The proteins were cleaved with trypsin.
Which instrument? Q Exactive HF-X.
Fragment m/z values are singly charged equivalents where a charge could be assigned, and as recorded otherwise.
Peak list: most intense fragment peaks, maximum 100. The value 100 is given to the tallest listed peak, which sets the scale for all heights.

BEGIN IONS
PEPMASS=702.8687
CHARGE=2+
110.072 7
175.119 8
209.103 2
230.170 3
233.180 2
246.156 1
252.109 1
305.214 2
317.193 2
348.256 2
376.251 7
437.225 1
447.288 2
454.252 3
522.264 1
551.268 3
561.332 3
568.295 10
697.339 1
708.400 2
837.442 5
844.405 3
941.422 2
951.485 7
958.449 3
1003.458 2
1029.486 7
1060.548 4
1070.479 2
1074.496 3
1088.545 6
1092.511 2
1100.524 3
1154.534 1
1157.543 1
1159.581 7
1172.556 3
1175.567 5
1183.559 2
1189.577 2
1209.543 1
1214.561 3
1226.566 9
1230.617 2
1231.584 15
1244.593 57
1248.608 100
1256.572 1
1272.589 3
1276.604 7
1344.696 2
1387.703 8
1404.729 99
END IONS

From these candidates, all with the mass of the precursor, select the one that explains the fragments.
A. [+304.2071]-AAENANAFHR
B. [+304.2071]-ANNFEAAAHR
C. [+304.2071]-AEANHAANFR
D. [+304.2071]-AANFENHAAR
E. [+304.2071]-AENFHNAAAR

[+304.2071]-AANFENHAAR, candidate D. The b and y ion matches total 6 for A, 6 for B, 4 for C, 18 for D and 8 for E.

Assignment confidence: 99%
Assignments: 175.119 (y(1)) | 246.156 (y(2)) | 317.193 (y(3)) | 454.252 (y(4)) | 568.295 (y(5)) | 697.339 (y(6)) | 844.405 (y(7)) | 958.449 (y(8)) | 1029.486 (y(9)) | 376.251 (b(1)) | 447.288 (b(2)) | 561.332 (b(3)) | 708.400 (b(4)) | 837.442 (b(5)) | 951.485 (b(6)) | 1088.545 (b(7)) | 1159.581 (b(8)) | 1230.617 (b(9)) | 437.225 (y(4)-NH3) | 551.268 (y(5)-NH3) | 941.422 (y(8)-NH3) | 348.256 (a(1)) | 1060.548 (a(7)) | 1404.729 (prec) | 110.072 (imm(H)) | 305.214 (cleaved tag)